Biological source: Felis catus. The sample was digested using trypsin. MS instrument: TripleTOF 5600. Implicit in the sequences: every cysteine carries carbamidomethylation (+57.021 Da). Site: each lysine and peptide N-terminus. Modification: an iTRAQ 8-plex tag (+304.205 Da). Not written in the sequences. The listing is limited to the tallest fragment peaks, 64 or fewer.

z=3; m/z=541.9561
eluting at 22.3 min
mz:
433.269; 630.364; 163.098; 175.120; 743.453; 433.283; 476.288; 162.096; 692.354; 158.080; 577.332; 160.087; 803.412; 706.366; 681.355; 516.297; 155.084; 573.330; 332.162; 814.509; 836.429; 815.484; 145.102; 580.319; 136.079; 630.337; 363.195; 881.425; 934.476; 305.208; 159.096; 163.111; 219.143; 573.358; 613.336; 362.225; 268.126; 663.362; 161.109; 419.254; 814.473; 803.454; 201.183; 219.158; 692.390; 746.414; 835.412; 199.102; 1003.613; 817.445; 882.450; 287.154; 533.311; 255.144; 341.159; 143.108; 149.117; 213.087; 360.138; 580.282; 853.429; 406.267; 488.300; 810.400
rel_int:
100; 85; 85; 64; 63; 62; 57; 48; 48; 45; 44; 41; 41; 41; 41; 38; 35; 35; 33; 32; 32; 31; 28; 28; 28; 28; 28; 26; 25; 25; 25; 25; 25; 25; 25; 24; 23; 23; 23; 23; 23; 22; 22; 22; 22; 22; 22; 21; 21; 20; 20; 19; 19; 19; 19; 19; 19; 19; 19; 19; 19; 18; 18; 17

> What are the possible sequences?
{"QM[+15.9949]TEALGPSTIR": "99%"}

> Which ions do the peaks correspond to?
b1 = 433.269 | y6 = 630.364 | y1 = 175.120 | y7 = 743.453 | y4 = 476.288 | b3 = 681.355 | y5 = 573.330 | b5 = 881.425 | y6-NH3 = 613.336 | y8 = 814.473 | b4 = 810.400

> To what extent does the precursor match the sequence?
Calc. m/z 541.9608, error -8.6 ppm.

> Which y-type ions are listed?
y1, y4, y5, y6, y7 and y8.

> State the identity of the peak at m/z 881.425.
The ion b5 gives the peak at m/z 881.425; it corresponds to the first 5 residues (QMTEA), charge 1+.

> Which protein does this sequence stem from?
Major vault protein (MVP, A0ABI7ZBV4), residues 797 to 808 (other genes whose proteins hold it: 1).